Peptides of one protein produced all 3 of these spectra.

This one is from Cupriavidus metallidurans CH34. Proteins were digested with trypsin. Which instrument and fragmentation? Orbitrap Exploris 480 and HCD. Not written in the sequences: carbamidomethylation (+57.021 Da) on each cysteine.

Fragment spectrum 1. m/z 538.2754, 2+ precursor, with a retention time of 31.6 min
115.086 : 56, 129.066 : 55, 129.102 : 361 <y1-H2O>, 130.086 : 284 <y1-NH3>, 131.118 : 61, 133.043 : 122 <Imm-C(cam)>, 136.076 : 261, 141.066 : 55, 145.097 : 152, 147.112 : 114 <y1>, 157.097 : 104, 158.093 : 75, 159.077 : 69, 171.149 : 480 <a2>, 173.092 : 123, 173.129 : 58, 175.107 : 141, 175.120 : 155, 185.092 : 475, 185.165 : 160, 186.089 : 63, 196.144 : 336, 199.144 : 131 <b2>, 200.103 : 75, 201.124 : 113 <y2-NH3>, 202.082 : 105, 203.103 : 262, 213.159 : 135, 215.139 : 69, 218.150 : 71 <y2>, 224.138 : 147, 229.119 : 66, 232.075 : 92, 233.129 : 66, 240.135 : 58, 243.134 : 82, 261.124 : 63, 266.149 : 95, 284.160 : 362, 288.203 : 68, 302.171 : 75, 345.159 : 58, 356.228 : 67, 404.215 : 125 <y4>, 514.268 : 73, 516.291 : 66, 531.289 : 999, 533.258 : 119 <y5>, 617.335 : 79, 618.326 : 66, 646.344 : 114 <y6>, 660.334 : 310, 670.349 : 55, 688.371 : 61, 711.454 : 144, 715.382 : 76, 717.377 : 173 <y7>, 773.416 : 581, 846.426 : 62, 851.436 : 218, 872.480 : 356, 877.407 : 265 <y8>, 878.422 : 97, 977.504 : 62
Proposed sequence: VVCALEGEAK [99%]

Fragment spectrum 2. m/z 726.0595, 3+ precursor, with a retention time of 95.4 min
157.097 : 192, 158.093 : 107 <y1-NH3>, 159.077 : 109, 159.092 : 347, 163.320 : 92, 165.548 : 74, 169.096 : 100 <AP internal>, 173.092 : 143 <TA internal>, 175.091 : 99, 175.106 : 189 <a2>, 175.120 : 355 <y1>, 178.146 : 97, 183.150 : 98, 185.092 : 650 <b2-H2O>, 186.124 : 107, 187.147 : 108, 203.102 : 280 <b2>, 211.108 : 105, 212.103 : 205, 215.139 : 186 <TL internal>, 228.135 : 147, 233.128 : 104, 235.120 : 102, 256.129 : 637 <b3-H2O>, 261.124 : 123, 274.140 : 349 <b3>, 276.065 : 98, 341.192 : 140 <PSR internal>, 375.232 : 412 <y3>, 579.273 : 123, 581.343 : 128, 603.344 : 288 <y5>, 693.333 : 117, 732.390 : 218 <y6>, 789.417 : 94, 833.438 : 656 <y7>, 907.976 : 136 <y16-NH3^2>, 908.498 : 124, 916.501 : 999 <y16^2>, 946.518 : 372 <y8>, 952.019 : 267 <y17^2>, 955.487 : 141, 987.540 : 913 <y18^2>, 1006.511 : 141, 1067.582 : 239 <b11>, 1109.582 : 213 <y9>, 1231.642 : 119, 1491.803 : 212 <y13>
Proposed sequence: TTAAPSRPATLYLTELDVTR [99%]

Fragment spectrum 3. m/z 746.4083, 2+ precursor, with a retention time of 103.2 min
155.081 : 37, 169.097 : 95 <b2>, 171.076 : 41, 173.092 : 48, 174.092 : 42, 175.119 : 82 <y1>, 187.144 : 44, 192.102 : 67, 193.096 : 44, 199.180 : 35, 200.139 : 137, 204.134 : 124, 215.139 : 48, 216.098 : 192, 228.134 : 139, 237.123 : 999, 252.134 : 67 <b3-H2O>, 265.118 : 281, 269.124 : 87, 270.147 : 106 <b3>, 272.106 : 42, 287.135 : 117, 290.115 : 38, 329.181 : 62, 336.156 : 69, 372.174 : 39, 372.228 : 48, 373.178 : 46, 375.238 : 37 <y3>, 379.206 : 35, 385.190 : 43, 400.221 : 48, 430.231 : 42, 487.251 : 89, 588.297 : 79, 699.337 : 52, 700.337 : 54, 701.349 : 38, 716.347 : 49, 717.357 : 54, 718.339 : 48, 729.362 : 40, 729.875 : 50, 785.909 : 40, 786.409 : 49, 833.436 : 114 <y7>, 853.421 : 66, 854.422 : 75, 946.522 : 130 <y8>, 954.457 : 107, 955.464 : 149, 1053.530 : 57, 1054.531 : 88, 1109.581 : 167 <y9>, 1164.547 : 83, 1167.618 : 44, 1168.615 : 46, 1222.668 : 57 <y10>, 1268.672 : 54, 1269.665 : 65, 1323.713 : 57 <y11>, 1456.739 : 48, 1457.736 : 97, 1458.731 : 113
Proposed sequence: PATLYLTELDVTR [99%]

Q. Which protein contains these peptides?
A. Regulator of nucleoside diphosphate kinase (rnk, Q1LHP9).

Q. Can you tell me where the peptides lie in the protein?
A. TTAAPSRPATLYLTELDVTR (7-26), PATLYLTELDVTR (14-26), VVCALEGEAK (69-78).

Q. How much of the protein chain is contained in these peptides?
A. 30/145 residues (21%).